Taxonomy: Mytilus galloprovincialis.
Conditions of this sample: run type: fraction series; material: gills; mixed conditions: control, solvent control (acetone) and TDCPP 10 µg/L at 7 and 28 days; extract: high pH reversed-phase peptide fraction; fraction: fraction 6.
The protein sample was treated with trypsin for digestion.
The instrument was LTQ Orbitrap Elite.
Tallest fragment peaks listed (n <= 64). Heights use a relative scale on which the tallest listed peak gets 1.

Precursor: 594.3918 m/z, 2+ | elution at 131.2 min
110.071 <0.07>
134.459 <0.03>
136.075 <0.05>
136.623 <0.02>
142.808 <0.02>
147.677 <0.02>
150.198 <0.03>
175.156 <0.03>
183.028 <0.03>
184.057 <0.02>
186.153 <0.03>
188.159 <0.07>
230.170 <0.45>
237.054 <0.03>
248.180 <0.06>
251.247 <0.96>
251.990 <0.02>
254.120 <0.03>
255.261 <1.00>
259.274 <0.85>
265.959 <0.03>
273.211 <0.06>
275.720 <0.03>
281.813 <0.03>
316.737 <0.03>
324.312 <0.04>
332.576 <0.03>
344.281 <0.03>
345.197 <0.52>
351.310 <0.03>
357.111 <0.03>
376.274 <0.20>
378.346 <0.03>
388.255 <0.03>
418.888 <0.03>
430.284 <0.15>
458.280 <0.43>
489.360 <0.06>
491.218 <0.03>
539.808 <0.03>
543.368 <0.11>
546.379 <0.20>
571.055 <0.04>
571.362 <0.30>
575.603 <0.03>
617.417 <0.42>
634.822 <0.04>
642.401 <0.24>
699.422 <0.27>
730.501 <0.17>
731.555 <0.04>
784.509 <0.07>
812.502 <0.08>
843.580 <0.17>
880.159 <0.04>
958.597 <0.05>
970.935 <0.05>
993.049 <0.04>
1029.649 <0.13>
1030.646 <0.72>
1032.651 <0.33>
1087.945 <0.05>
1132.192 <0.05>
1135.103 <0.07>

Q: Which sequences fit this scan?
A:
* [TMT6plex]-DLIAGLK[TMT6plex] [secure, 99%]

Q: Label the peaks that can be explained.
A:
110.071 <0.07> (?)
134.459 <0.03> (?)
136.075 <0.05> (?)
136.623 <0.02> (?)
142.808 <0.02> (?)
147.677 <0.02> (?)
150.198 <0.03> (?)
175.156 <0.03> (?)
183.028 <0.03> (?)
184.057 <0.02> (?)
186.153 <0.03> (?)
188.159 <0.07> (?)
230.170 <0.45> (tag ion)
237.054 <0.03> (?)
248.180 <0.06> (?)
251.247 <0.96> (?)
251.990 <0.02> (?)
254.120 <0.03> (?)
255.261 <1.00> (?)
259.274 <0.85> (?)
265.959 <0.03> (?)
273.211 <0.06> (?)
275.720 <0.03> (?)
281.813 <0.03> (?)
316.737 <0.03> (?)
324.312 <0.04> (?)
332.576 <0.03> (?)
344.281 <0.03> (?)
345.197 <0.52> (b1)
351.310 <0.03> (?)
357.111 <0.03> (?)
376.274 <0.20> (y1)
378.346 <0.03> (?)
388.255 <0.03> (?)
418.888 <0.03> (?)
430.284 <0.15> (a2)
458.280 <0.43> (b2)
489.360 <0.06> (y2)
491.218 <0.03> (?)
539.808 <0.03> (?)
543.368 <0.11> (a3)
546.379 <0.20> (y3)
571.055 <0.04> (?)
571.362 <0.30> (b3)
575.603 <0.03> (?)
617.417 <0.42> (y4)
634.822 <0.04> (?)
642.401 <0.24> (b4)
699.422 <0.27> (b5)
730.501 <0.17> (y5)
731.555 <0.04> (?)
784.509 <0.07> (a6)
812.502 <0.08> (b6)
843.580 <0.17> (y6)
880.159 <0.04> (?)
958.597 <0.05> (?)
970.935 <0.05> (?)
993.049 <0.04> (?)
1029.649 <0.13> (?)
1030.646 <0.72> (?)
1032.651 <0.33> (?)
1087.945 <0.05> (?)
1132.192 <0.05> (?)
1135.103 <0.07> (?)